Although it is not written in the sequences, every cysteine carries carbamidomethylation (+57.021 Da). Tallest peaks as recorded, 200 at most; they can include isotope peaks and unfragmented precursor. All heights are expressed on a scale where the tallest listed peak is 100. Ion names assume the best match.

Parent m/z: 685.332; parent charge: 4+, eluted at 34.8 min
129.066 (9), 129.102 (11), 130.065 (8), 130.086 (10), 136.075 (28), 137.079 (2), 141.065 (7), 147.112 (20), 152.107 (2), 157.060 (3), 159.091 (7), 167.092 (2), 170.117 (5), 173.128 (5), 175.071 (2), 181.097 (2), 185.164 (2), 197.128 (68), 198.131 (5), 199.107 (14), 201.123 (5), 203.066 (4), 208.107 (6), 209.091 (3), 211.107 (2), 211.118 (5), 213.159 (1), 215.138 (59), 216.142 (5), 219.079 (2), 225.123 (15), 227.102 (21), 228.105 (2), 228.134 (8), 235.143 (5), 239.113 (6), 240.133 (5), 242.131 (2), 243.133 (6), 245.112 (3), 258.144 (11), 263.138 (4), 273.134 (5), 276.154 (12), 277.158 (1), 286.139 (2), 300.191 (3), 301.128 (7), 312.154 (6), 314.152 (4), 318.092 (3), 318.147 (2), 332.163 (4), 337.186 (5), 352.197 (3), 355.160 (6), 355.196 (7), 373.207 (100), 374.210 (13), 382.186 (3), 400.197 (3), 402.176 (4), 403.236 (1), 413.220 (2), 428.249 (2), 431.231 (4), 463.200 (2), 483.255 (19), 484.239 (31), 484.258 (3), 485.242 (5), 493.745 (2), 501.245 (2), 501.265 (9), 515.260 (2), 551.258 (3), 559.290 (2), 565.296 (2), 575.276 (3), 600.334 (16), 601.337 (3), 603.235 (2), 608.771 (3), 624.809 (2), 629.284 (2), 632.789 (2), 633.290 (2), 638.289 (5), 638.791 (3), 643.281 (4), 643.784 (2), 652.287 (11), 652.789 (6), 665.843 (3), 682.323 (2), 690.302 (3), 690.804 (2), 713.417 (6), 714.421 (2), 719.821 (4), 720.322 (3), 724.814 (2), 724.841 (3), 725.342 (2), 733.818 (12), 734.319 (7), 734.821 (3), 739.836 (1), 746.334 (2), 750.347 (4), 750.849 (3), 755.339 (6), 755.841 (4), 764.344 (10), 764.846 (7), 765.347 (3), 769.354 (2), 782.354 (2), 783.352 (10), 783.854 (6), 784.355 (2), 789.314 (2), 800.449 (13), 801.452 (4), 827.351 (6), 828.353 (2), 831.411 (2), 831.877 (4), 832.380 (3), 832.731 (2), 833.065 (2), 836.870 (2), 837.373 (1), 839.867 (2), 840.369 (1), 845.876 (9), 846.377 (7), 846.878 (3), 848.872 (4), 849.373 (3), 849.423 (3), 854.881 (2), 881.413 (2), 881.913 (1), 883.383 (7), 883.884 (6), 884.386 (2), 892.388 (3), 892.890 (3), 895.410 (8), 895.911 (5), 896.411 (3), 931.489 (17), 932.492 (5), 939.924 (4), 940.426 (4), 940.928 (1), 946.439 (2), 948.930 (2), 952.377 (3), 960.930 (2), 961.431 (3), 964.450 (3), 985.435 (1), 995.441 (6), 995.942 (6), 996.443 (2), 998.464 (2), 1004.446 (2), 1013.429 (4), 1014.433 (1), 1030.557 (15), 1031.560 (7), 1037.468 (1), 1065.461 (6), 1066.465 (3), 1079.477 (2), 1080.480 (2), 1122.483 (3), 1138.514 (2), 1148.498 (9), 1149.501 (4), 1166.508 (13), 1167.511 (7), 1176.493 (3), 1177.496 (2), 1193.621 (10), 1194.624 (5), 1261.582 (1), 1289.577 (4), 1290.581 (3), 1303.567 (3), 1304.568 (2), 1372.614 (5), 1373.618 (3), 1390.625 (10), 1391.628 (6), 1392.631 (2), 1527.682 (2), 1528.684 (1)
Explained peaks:
y1 +K	147.112
y2 +E	276.154
y3 +P	373.207
y4 +Q	501.265
y5 +V	600.334
y6 +L	713.417
y7 +S	800.449
y8 +M	931.489
y9 +V	1030.557
y10 +Y	1193.621
y11++ +H	665.843
y20+++	832.731
b2 +EL	243.133
b13++	854.881
y1-H2O	129.102
y1-NH3	130.086
y2-H2O	258.144
y3-H2O	355.196
y4-H2O	483.255
y4-NH3	484.239
y4-H2O++	242.131
b2-H2O	225.123
b3-H2O	312.154
b7-H2O	827.351
b8-H2O	1013.429
b9-H2O	1176.493
b10-H2O	1289.577
b11-H2O	1390.625
b12-H2O	1527.682
b12-H2O++	764.344
b13-H2O++	845.876
b14-H2O++	895.410
b15-H2O++	960.930
b15-NH3++	961.431
b16-H2O++	1004.446
a2	215.138
LS-CO internal	173.128
SD-CO internal	175.071
LV-CO internal	185.164
PE-CO internal	199.107
LS internal	201.123
SD internal	203.066
PE-H2O internal	209.091
TH-CO internal	211.118
LV internal	213.159
MS internal	219.079
PE internal	227.102
VQ internal	228.134
YV-CO internal	235.143
TH internal	239.113
YV internal	263.138
HY-CO internal	273.134
SLV internal	300.191
HY internal	301.128
MSL-H2O internal	314.152
SDD internal	318.092
VMS internal	318.147
MSL internal	332.163
LTH internal	352.197
QPE internal	355.160
HYV internal	400.197
THY internal	402.176
SLVQ internal	428.249
VMSL internal	431.231
THYV internal	501.245
YLTH internal	515.260
immonium Y	136.075
immonium W	159.091
immonium Y 13C	137.079
a2 13C	216.142
PE internal 13C	228.105
y2 13C	277.158
y3 13C	374.210
y4-H2O 13C	484.258
y4-NH3 13C	485.242
y5 13C	601.337
y6 13C	714.421
b12-H2O++ 13C	764.846
b12-H2O++ 13C2	765.347
y7 13C	801.452
b7-H2O 13C	828.353
y20+++ 13C	833.065
b13-H2O++ 13C	846.377
b13-H2O++ 13C2	846.878
b14-H2O++ 13C	895.911
b14-H2O++ 13C2	896.411
y8 13C	932.492
b8-H2O 13C	1014.433
y9 13C	1031.560
b9-H2O 13C	1177.496
y10 13C	1194.624
b10-H2O 13C	1290.581
b11-H2O 13C	1391.628
b11-H2O 13C2	1392.631
b12-H2O 13C	1528.684
Candidate: ELSDDERWYLTHYVMSLVQPEK
Estimated probability: 99%
Mods: none
Calculated mass: 2737.3058 Da
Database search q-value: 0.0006
Protein: C-type diheme-containing protein (KsCSTR_49500, Q1PVE1)
Protein positions: 236-257
Taxon: Kuenenia stuttgartiensis
Neutral mass: 2737.299 Da

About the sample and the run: The study covers Candidatus Kuenenia stuttgartensis and Candidatus Brocadia sapporoensis. Recorded for this sample: material: enrichment culture biomass. The peptides result from digestion with trypsin. Fragmentation by HCD; spectra measured on Q Exactive.